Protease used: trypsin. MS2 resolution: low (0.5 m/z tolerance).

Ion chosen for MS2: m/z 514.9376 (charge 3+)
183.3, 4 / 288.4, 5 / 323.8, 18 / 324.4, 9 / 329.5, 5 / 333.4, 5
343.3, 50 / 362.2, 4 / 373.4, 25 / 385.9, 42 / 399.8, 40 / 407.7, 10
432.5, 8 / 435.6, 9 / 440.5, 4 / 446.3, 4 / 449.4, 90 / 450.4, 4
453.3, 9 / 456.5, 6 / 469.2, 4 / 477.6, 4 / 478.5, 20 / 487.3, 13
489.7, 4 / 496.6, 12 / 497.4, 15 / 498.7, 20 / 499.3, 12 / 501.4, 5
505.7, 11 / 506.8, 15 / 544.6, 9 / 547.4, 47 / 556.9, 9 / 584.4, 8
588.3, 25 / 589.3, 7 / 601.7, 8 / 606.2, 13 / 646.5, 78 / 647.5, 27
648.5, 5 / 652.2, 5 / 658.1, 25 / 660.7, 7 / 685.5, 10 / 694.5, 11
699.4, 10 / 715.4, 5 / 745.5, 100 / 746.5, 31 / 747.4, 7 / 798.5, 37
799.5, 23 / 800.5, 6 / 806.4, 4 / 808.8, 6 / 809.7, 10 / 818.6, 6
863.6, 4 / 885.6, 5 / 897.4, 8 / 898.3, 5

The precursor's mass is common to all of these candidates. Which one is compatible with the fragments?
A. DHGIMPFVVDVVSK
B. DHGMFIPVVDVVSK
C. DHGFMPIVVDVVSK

DHGFMPIVVDVVSK, listed as C. Series b and y, matched ions: 15 for A, 16 for B and 18 for C.

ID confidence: confident
What each peak is: 323.8 y6++, 343.3 b6++, 373.4 y7++, 399.8 b7++, 432.5 y4, 449.4 b8++, 478.5 y9++, 498.7 b9++, 547.4 y5, 588.3 b5, 589.3 b5 iso1, 606.2 b11++, 646.5 y6, 647.5 y6 iso1, 699.4 b13++, 745.5 y7, 746.5 y7 iso1, 798.5 b7, 799.5 b7 iso1, 897.4 b8, 898.3 b8 iso1